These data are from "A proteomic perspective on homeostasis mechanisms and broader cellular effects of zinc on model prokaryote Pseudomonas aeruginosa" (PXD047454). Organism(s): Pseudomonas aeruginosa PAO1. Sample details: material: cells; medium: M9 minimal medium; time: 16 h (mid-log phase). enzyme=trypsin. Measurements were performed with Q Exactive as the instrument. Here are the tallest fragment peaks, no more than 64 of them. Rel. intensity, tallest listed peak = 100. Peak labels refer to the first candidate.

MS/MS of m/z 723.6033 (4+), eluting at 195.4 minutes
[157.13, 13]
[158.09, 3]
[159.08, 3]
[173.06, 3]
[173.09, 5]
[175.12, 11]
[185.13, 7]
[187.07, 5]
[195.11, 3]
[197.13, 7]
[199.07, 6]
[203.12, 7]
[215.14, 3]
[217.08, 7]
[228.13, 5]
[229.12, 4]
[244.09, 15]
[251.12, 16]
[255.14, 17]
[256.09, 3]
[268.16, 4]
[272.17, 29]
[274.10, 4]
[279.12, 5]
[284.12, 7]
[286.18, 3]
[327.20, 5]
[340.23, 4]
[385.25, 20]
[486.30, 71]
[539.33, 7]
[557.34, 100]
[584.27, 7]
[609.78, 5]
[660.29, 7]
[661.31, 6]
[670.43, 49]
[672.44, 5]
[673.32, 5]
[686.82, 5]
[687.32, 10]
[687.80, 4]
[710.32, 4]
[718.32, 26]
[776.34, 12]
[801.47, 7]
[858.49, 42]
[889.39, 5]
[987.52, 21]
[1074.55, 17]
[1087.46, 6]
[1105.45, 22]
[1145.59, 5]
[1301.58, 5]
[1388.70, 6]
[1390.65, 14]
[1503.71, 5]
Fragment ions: 157.13: int. AI-CO, 158.09: y1-NH3, 159.08: int. AS, 173.06: int. GD, 173.09: int. TA, 175.12: y1, 185.13: int. AI, 187.07: int. EG, 197.13: int. IT-H2O, 199.07: int. SE-H2O, 215.14: int. IT, 217.08: int. SE, 244.09: int. AGD, 251.12: a2, 255.14: y2-NH3, 256.09: int. DAS-H2O, 268.16: int. ITA-H2O, 272.17: y2, 274.10: int. DAS, 279.12: b2, 284.12: int. GPE, 286.18: int. ITA, 327.20: y6-NH3²⁺, 385.25: y3, 486.30: y4, 539.33: y5-H2O, 557.34: y5, 670.43: y6, 718.32: b7, 801.47: y7, 858.49: y8, 889.39: b9, 987.52: y9, 1074.55: y10, 1087.46: b11-H2O, 1105.45: b11, 1145.59: y11, 1301.58: b13-H2O, 1388.70: y14, 1390.65: b14, 1503.71: b15
Putative peptide: FMGPEGVGNSEITAIAGDASEGMLATLPR
Posterior probability: 99%
Modified residues: none | Calculated mass: 2890.3841 Da | Share of listed intensity explained: 87% | Bonds covered: 17 of 28 | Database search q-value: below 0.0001 | Protein's organism: Pseudomonas aeruginosa | Neutral mass: 2890.384 Da